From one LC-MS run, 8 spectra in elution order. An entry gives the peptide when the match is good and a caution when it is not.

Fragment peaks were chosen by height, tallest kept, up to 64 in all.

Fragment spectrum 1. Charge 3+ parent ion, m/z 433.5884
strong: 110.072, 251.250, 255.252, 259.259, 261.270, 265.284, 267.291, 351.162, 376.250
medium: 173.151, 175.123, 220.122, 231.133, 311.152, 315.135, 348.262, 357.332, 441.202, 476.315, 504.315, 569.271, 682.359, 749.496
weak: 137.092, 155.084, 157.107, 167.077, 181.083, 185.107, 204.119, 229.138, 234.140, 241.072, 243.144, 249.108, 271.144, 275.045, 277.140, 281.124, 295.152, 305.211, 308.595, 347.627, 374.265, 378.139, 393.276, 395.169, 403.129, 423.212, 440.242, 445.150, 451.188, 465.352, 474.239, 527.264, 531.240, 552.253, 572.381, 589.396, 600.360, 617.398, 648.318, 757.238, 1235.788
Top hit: [TMTpro]-AQLLEQHR
Reliability: 0.70
Observed mass: 1297.743 Da
Peak identities:
* 110.072 = immonium H
* 376.250 = b1
* 504.315 = b2
* 682.359 = y5
* 348.262 = a1
* 476.315 = a2
* 569.271 = y4
* 423.212 = y3-NH3
* 395.169 = internal EQH
* 552.253 = y4-NH3
* 157.107 = y1-H2O
* 295.152 = y2-NH3
* 589.396 = a3
* 617.398 = b3
* 600.360 = b3-NH3
* 440.242 = y3

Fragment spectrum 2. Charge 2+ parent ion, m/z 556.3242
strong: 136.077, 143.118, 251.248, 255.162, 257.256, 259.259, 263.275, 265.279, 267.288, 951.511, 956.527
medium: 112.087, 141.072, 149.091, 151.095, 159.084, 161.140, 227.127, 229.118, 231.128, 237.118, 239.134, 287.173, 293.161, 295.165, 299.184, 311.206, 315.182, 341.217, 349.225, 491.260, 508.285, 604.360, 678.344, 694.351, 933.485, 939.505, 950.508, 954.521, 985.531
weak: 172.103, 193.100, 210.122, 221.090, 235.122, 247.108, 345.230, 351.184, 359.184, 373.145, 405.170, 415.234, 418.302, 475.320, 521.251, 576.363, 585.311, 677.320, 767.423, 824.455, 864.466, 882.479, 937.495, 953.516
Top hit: [TMTpro]-IGEYGLR
Reliability: 0.45
Observed mass: 1110.634 Da
Peak identities:
* 136.077 = immonium Y
* 604.360 = b3
* 508.285 = y4
* 491.260 = y4-NH3
* 694.351 = y6
* 112.087 = immonium R-NH3
* 345.230 = y3
* 824.455 = b5
* 418.302 = b1
* 677.320 = y6-NH3
* 767.423 = b4
* 475.320 = b2
* 576.363 = a3

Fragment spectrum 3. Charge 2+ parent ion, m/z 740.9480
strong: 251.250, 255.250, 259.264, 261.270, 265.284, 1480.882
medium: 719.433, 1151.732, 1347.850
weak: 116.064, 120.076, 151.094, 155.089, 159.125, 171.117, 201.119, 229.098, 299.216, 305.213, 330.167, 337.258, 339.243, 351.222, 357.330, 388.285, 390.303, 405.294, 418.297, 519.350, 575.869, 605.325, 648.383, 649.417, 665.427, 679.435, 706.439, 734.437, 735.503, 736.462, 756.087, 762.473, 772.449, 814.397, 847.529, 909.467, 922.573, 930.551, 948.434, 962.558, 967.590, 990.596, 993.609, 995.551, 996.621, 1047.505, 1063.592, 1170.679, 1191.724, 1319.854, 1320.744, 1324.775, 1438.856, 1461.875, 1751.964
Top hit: [TMTpro]-LTEAK[TMTpro]PVD
Reliability: 0.80
Observed mass: 1479.881 Da
Peak identities:
* 1480.882 = prec
* 1347.850 = b7
* 1151.732 = b5
* 719.433 = b4
* 762.473 = y4
* 1319.854 = a7
* 1063.592 = y7
* 418.297 = b1
* 648.383 = b3
* 519.350 = b2
* 330.167 = y3
* 305.213 = whole tag
* 962.558 = y6
* 665.427 = b7-H2O++
* 390.303 = a1

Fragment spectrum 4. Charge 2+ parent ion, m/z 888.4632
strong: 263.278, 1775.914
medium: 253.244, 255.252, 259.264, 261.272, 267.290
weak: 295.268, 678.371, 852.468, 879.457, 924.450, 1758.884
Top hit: [TMTpro]-MIEMDGTENK[TMTpro]
Reliability: 0.60
Observed mass: 1774.912 Da
Peak identities:
* 1775.914 = prec
* 852.468 = y5
* 924.450 = b5
* 879.457 = prec-H2O++
* 678.371 = b3

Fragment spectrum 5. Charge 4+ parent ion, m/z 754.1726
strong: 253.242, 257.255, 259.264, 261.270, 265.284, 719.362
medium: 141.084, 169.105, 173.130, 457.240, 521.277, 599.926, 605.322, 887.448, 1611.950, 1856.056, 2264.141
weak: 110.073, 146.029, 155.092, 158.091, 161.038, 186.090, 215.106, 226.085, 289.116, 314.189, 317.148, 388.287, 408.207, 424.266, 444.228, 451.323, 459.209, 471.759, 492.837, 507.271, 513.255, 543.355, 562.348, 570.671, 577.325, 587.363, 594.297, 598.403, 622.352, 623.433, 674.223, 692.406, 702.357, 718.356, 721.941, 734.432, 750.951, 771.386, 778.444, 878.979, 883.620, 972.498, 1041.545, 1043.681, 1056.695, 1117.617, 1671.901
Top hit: [TMTpro]-NGENPAATVVEQGEDITTK[TMTpro]K[TMTpro]
Reliability: 0.90
Backbone bonds with an ion: 9 of 19 | Observed mass: 3012.661 Da
Peak identities:
* 719.362 = b4
* 887.448 = b6
* 605.322 = b3
* 1856.056 = y11
* 1041.545 = b8-H2O
* 451.323 = y1
* 543.355 = y4++
* 883.620 = y2
* 577.325 = a3
* 721.941 = y7++
* 492.837 = y3++

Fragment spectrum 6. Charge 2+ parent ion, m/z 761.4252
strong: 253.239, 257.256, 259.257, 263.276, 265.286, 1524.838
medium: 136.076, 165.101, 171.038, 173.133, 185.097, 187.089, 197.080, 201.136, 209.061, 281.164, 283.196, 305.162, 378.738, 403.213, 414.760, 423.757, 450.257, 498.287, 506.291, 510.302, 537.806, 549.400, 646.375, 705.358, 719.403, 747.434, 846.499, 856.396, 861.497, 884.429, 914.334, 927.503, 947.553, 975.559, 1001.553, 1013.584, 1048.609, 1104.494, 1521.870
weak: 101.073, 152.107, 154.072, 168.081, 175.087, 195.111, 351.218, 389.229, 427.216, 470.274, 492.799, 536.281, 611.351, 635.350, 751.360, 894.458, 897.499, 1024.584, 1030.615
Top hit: [TMTpro]-AGVNTVTTLVEN
Reliability: 0.45
Observed mass: 1520.836 Da
Peak identities:
* 747.434 = b5
* 846.499 = b6
* 646.375 = b4
* 1048.609 = b8
* 947.553 = b7

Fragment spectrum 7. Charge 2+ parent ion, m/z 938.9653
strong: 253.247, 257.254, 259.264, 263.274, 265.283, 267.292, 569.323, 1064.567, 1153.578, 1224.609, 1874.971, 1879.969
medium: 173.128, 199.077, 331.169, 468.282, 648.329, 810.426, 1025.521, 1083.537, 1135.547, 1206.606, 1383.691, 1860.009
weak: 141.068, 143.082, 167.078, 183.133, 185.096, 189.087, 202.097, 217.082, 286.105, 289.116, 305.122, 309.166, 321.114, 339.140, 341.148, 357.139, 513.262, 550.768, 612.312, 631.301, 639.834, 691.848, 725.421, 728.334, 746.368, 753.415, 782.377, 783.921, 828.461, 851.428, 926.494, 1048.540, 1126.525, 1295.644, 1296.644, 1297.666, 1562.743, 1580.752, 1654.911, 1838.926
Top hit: [TMTpro]-YTPSGQSGAAASESLF
Reliability: 0.99
Backbone bonds with an ion: 8 of 15 | Observed mass: 1875.916 Da
Peak identities:
* 1224.609 = b10
* 1153.578 = b9
* 569.323 = b2
* 810.426 = b5
* 1206.606 = b10-H2O
* 1025.521 = b7
* 468.282 = b1
* 1580.752 = b14-H2O
* 1296.644 = b11 isotope
* 753.415 = b4
* 1295.644 = b11

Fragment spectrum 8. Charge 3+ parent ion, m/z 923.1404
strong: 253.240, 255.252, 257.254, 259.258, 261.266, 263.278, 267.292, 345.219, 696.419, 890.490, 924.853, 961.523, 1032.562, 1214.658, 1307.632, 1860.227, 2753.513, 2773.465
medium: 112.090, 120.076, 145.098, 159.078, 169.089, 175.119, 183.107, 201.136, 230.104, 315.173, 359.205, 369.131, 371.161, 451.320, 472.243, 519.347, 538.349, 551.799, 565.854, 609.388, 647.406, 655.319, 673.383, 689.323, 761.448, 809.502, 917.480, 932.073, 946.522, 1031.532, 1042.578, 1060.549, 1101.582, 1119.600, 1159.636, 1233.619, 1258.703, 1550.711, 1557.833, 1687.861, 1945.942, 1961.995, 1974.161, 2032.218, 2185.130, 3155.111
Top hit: [TMTpro]-TIQNEAASLLDPGTSYLSQDPSR
Reliability: 0.99
Backbone bonds with an ion: 12 of 22 | Observed mass: 2766.399 Da
Peak identities:
* 961.523 = b6
* 1307.632 = y12
* 890.490 = b5
* 1032.562 = b7
* 1214.658 = b9-H2O
* 647.406 = b3
* 359.205 = y3
* 175.119 = y1
* 689.323 = y6
* 1119.600 = b8
* 761.448 = b4
* 519.347 = b2
* 1557.833 = b12
* 1101.582 = b8-H2O

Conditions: Sample origin: Cricetulus griseus. Sample conditions: run type: fraction series; strain: CHO-K1 GS; material: cells; extract: tryptic peptides, high pH reversed-phase fraction; fraction: fraction 2. Proteolysis: trypsin. Mass spectrometer: timsTOF Pro.